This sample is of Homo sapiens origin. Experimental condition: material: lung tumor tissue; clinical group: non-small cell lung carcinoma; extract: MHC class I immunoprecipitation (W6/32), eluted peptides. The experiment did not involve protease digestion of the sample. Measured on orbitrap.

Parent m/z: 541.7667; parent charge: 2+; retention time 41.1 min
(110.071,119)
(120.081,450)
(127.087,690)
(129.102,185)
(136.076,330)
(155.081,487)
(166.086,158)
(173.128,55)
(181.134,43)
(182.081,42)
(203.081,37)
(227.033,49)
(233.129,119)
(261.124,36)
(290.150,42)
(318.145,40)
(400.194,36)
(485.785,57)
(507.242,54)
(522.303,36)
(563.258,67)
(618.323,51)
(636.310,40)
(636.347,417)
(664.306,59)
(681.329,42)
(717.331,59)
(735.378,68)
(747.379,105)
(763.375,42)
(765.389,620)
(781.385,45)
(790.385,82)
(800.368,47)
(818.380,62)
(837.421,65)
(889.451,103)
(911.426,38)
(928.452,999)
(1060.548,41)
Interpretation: GPYENRTVF (99%)
Chemical formula: C49H71N13O15 | Theoretical neutral mass: 1081.5193 Da | Intensity explained: 80% | Backbone bonds with an ion: 7 of 8 | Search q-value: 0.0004 | Species: Homo sapiens | Order not fixed by the main ion series: G1-P2
Ion assignments:
(110.071,119) <none>
(120.081,450) <imm. F>
(127.087,690) <a2>
(129.102,185) <none>
(136.076,330) <imm. Y>
(155.081,487) <b2>
(166.086,158) <y1>
(173.128,55) <none>
(181.134,43) <none>
(182.081,42) <none>
(203.081,37) <none>
(227.033,49) <none>
(233.129,119) <int(PY-CO)>
(261.124,36) <int(PY)>
(290.150,42) <a3>
(318.145,40) <b3>
(400.194,36) <int(ENR)>
(485.785,57) <none>
(507.242,54) <none>
(522.303,36) <y4>
(563.258,67) <int(YENR)>
(618.323,51) <none>
(636.310,40) <none>
(636.347,417) <y5>
(664.306,59) <none>
(681.329,42) <none>
(717.331,59) <b6>
(735.378,68) <none>
(747.379,105) <y6-H2O>
(763.375,42) <none>
(765.389,620) <y6>
(781.385,45) <none>
(790.385,82) <a7>
(800.368,47) <b7-H2O>
(818.380,62) <b7>
(837.421,65) <none>
(889.451,103) <none>
(911.426,38) <y7-NH3>
(928.452,999) <y7>
(1060.548,41) <none>